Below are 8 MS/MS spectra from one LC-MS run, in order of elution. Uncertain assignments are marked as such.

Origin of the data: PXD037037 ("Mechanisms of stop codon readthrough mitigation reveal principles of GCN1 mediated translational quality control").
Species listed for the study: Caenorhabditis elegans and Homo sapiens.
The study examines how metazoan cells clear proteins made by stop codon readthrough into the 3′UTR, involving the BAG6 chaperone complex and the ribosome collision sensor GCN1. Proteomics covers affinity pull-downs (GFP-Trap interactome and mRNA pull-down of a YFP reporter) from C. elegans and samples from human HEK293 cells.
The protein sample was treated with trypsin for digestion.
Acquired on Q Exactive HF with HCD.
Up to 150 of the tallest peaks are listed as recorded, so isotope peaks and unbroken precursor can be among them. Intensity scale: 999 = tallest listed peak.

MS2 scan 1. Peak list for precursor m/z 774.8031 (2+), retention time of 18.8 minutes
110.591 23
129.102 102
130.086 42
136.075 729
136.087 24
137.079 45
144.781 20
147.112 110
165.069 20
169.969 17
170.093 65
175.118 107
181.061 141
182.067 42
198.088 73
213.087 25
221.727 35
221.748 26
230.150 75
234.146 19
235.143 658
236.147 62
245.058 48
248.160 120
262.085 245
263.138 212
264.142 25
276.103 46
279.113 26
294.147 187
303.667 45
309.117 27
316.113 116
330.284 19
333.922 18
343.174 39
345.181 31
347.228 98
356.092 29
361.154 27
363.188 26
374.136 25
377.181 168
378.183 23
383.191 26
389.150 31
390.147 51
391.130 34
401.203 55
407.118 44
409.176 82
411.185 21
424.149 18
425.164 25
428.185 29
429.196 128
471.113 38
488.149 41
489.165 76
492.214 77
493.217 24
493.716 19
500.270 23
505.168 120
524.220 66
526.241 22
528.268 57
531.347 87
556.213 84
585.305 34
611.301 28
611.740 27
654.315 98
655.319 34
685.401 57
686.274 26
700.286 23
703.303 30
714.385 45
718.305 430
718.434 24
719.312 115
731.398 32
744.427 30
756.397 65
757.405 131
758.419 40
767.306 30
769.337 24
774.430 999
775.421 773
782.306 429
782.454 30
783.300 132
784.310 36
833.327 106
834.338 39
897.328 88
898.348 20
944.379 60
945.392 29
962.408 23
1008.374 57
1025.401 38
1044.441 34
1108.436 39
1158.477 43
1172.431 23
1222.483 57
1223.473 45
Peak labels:
* 129.102 = y1-H2O
* 130.086 = y1-NH3
* 136.075 = immonium Y
* 137.079 = immonium Y M+1
* 147.112 = y1
* 235.143 = a2
* 236.147 = a2 M+1
* 263.138 = b2
* 264.142 = b2 M+1
* 361.154 = internal VNM[Oxidation]
* 377.181 = b3
* 378.183 = b3 M+1
* 390.147 = internal NM[Oxidation]Q
* 391.130 = internal M[Oxidation]QD
* 425.164 = y3
* 505.168 = internal NM[Oxidation]QD
* 524.220 = b4
* 556.213 = y4
* 703.303 = b6-CH4SO
* 767.306 = b6
* 782.306 = y6
* 897.328 = y7
* 1008.374 = y8-NH3
* 1025.401 = y8
* 1172.431 = y9
Sequence: YVNM[Oxidation]QDPEMDM[Dioxidation]K
Confidence: 0.60
Could also be: YVNM[Oxidation]QDPEM[Dioxidation]DMK - 0.30
The fragments leave the site open.
Protein: NADH dehydrogenase [ubiquinone] iron-sulfur protein 8, mitochondrial (NDUFS8, O00217)
Protein's organism: Homo sapiens

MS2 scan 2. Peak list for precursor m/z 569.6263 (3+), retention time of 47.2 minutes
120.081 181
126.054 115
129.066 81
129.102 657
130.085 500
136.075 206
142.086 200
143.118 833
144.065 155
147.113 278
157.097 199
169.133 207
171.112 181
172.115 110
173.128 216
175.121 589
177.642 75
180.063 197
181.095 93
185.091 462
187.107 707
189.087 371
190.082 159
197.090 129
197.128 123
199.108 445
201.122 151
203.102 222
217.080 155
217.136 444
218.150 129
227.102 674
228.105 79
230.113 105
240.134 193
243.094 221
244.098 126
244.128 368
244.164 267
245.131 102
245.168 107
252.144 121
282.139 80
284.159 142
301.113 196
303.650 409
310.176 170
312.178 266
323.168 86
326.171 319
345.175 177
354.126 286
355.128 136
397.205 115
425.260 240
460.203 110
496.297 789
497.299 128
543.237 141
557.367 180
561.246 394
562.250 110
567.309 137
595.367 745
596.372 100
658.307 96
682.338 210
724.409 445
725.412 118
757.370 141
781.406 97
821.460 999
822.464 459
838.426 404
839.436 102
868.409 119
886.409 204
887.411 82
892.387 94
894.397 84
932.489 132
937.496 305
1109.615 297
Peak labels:
* 175.121 = y1
* 189.087 = a2
* 217.080 = b2
* 312.178 = y2
* 326.171 = internal PVE
* 345.175 = internal TGK[Carboxymethyl]
* 397.205 = internal PEVA
* 425.260 = y3
* 460.203 = b4
* 496.297 = y4
* 497.299 = y4 M+1
* 543.237 = b5-H2O
* 561.246 = b5
* 562.250 = b5 M+1
* 595.367 = y5
* 596.372 = y5 M+1
* 658.307 = b6
* 724.409 = y6
* 725.412 = y6 M+1
* 757.370 = b7
* 821.460 = y7
* 822.464 = y7 M+1
* 868.409 = b8-H2O
* 886.409 = b8
* 887.411 = b8 M+1
* 932.489 = y8-H2O
Sequence: DTGK[Carboxymethyl]TPVEPEVAIHR
Confidence: 0.70
Could also be: anything else - 0.30

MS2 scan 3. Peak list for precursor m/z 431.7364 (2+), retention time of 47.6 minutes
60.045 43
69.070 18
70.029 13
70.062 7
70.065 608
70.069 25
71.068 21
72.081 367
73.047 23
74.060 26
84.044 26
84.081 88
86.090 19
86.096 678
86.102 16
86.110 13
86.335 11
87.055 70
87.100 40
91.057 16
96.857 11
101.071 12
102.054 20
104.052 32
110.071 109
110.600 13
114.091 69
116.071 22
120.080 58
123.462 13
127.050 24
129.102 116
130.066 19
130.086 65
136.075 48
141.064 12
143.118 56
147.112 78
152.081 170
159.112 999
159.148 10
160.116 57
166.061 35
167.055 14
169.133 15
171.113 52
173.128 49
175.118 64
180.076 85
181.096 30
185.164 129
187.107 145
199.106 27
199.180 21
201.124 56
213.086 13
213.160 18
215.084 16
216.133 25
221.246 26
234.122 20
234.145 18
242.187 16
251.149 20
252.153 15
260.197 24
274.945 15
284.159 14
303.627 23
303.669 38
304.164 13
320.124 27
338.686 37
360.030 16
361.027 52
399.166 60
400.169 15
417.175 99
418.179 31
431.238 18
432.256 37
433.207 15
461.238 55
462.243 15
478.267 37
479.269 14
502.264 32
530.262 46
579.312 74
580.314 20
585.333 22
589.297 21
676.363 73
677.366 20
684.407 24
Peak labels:
* 60.045 = a1
* 70.065 = immonium P
* 71.068 = immonium P M+1
* 72.081 = immonium V
* 74.060 = immonium T
* 84.081 = immonium K-NH3
* 86.096 = immonium L/I
* 129.102 = y1-H2O
* 130.086 = y1-NH3
* 147.112 = y1
* 159.112 = a2
* 160.116 = a2 M+1
* 171.113 = internal PT-CO
* 181.096 = internal PT-H2O
* 187.107 = b2
* 199.106 = internal PT
* 242.187 = y2-H2O
* 260.197 = y2
* 284.159 = b3
* 320.124 = internal TW[Dioxidation]
* 338.686 = y5^2
* 399.166 = internal PTW[Dioxidation]-H2O
* 400.169 = internal PTW[Dioxidation]-H2O M+1
* 417.175 = internal PTW[Dioxidation]
* 418.179 = internal PTW[Dioxidation] M+1
* 433.207 = internal TW[Dioxidation]L
* 461.238 = y3-NH3
* 462.243 = y3-NH3 M+1
* 478.267 = y3
* 479.269 = y3 M+1
* 530.262 = internal PTW[Dioxidation]L
* 579.312 = y4
* 580.314 = y4 M+1
* 676.363 = y5
* 677.366 = y5 M+1
Sequence: SVPTW[Dioxidation]LK
Confidence: 0.55
Could also be: anything else - 0.45

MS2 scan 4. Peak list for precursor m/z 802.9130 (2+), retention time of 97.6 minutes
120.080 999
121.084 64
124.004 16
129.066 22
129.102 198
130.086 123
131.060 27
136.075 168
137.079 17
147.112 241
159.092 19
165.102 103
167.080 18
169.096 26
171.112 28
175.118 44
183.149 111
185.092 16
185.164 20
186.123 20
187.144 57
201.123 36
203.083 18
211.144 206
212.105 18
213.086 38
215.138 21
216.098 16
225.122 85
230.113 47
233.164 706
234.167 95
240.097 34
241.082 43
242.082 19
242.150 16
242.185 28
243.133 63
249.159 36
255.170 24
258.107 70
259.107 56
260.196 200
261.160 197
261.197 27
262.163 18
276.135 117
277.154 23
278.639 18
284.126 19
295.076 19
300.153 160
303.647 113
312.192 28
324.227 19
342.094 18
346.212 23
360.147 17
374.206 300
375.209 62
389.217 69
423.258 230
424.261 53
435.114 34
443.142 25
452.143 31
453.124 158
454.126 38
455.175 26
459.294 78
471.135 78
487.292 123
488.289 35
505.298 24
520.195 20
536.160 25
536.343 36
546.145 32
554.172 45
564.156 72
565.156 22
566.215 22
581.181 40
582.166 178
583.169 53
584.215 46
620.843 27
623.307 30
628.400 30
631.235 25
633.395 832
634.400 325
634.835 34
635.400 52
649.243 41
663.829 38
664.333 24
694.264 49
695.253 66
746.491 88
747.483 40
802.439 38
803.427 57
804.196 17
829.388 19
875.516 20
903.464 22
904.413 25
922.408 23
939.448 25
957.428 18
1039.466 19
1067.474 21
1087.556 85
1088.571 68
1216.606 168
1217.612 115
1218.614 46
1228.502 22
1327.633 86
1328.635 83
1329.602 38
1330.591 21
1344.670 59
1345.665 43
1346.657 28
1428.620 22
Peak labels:
* 120.080 = immonium F
* 121.084 = immonium F M+1
* 129.102 = y1-H2O
* 130.086 = y1-NH3
* 136.075 = immonium Y
* 137.079 = immonium Y M+1
* 147.112 = y1
* 183.149 = internal IP-CO
* 211.144 = internal IP
* 215.138 = internal EI-CO
* 225.122 = internal EI-H2O
* 230.113 = internal QE-CO
* 233.164 = a2
* 234.167 = a2 M+1
* 240.097 = internal QE-H2O
* 242.185 = y2-H2O
* 243.133 = internal EI
* 249.159 = internal LY-CO
* 258.107 = internal QE
* 260.196 = y2
* 261.160 = b2
* 261.197 = y2 M+1
* 262.163 = b2 M+1
* 276.135 = internal FQ
* 277.154 = internal LY
* 324.227 = internal IPL
* 342.094 = internal ED[Dehydrated]D
* 374.206 = internal PLY
* 375.209 = internal PLY M+1
* 389.217 = b3
* 423.258 = y3
* 424.261 = y3 M+1
* 455.175 = internal D[Dehydrated]DEI
* 471.135 = internal ED[Dehydrated]DE
* 487.292 = internal IPLY
* 536.343 = y4
* 633.395 = y5
* 634.400 = y5 M+1
* 635.400 = y5 M+2
* 663.829 = y11-H2O^2
* 664.333 = y11-H2O^2 M+1
* 875.516 = y7
* 1087.556 = y9
* 1216.606 = y10
* 1217.612 = y10 M+1
* 1218.614 = y10 M+2
* 1344.670 = y11
* 1345.665 = y11 M+1
* 1346.657 = y11 M+2
Sequence: LFQED[Dehydrated]DEIPLYLK
Confidence: 0.45
Could also be: LFQEDD[Dehydrated]EIPLYLK - 0.45
The fragments leave the site open.
Protein: Cytochrome c oxidase subunit 7A2, mitochondrial (COX7A2, P14406)
Protein's organism: Homo sapiens

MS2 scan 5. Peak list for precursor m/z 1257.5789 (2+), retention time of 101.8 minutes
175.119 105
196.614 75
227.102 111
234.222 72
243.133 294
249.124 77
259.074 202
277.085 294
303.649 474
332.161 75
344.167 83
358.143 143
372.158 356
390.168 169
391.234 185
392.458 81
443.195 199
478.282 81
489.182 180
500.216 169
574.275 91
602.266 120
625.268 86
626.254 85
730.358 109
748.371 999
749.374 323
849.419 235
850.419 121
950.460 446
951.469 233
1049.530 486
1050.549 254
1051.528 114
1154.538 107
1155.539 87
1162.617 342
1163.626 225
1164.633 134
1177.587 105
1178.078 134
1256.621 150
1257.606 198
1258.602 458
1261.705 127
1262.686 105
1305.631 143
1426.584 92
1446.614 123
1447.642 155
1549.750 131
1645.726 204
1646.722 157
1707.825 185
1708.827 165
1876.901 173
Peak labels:
* 259.074 = b2-H2O
* 277.085 = b2
* 332.161 = internal M[Oxidation]LA
* 358.143 = internal PME
* 372.158 = b3-H2O
* 390.168 = b3
* 391.234 = y3
* 443.195 = b4-H2O
* 489.182 = internal PMEM
* 500.216 = b5-H2O
* 602.266 = internal PMEML
* 730.358 = y6-H2O
* 748.371 = y6
* 749.374 = y6 M+1
* 849.419 = y7
* 850.419 = y7 M+1
* 950.460 = y8
* 951.469 = y8 M+1
* 1049.530 = y9
* 1162.617 = y10
* 1163.626 = y10 M+1
* 1164.633 = y10 M+2
* 1261.705 = y11
* 1446.614 = b14-H2O
* 1549.750 = y13
* 1707.825 = y15
* 1708.827 = y15 M+1
Sequence: EM[Oxidation]LAGC[Carbamidomethyl]GAGTC[Carbamidomethyl]QVIVTTPMEMLK picked at isotope +1
Confidence: 0.99
Molecular formula: C103H177N27O35S5
Cleavages seen: 11 of 22
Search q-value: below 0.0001
Protein: Mitochondrial glutamate carrier 1 (SLC25A22, Q9H936)
Protein's organism: Homo sapiens

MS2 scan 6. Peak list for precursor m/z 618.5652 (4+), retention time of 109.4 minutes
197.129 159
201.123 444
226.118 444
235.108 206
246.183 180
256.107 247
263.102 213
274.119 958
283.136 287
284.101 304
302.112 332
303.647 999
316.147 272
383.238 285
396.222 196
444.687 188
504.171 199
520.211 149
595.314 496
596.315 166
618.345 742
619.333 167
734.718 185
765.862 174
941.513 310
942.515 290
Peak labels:
* 201.123 = internal VT
* 226.118 = internal PQ
* 246.183 = y2
* 274.119 = a2
* 283.136 = internal PQG
* 284.101 = b2-H2O
* 302.112 = b2
* 316.147 = internal SDL
* 383.238 = y3
* 396.222 = internal PQGI
* 504.171 = b4
* 595.314 = y5
* 596.315 = y5 M+1
* 941.513 = y8
* 942.515 = y8 M+1
Sequence: DWSDLVTPQGIM[Oxidation]GIFAKPDHVK picked at isotope +1
Confidence: 0.90
Molecular formula: C112H172N28O33S
Cleavages seen: 6 of 21
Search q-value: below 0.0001
Protein: rRNA methyltransferase 3, mitochondrial (MRM3, Q9HC36)
Protein's organism: Homo sapiens

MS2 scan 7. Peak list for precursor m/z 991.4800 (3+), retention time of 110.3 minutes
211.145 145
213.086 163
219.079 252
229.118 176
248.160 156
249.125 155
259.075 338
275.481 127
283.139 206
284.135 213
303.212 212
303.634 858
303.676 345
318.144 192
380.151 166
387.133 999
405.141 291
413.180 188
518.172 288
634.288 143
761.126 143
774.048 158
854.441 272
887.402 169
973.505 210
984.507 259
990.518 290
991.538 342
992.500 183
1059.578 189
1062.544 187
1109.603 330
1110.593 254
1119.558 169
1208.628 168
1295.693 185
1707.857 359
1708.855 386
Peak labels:
* 213.086 = b2-CH4SO
* 259.075 = b2-H2O
* 303.212 = y2
* 387.133 = b3-H2O
* 405.141 = b3
* 413.180 = internal PWE
* 518.172 = b4-H2O
* 854.441 = y15^2
* 1109.603 = y10
* 1295.693 = y12
* 1707.857 = y15
* 1708.855 = y15 M+1
Sequence: EM[Oxidation]QMIDLQTGTPWESVTFTALGTDRK picked at isotope +1
Confidence: 0.60
Could also be: anything else - 0.40

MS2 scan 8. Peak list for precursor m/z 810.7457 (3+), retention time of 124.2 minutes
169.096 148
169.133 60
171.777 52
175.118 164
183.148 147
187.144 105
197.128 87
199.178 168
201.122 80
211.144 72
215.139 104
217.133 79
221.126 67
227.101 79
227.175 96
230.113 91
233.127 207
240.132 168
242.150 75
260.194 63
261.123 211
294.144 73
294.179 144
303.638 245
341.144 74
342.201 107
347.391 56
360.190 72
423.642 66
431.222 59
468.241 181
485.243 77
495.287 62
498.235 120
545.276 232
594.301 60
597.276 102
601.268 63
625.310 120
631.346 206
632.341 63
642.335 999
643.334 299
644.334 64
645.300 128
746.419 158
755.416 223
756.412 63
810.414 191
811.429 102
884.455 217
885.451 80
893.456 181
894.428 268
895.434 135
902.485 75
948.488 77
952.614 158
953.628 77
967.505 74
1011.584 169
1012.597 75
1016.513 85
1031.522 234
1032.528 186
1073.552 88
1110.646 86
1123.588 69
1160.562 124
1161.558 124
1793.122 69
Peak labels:
* 175.118 = y1
* 183.148 = a2
* 211.144 = b2
* 230.113 = internal AAS
* 240.132 = internal PAA
* 468.241 = b4
* 545.276 = y4
* 625.310 = y5-NH3
* 642.335 = y5
* 643.334 = y5 M+1
* 644.334 = y5 M+2
* 755.416 = y6
* 884.455 = b8
* 902.485 = y7
* 1016.513 = y8
* 1031.522 = b9
* 1032.528 = b9 M+1
* 1073.552 = y9
* 1160.562 = y10
* 1161.558 = y10 M+1
Sequence: PLEQLM[Oxidation]GVFPAASGNFLPPSWR
Confidence: 0.99
Molecular formula: C113H168N28O30S
Mass error: -2.0 ppm
Cleavages seen: 12 of 21
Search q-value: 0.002
Protein: 5'-3' exoribonuclease 2 (XRN2, Q9H0D6)
Protein's organism: Homo sapiens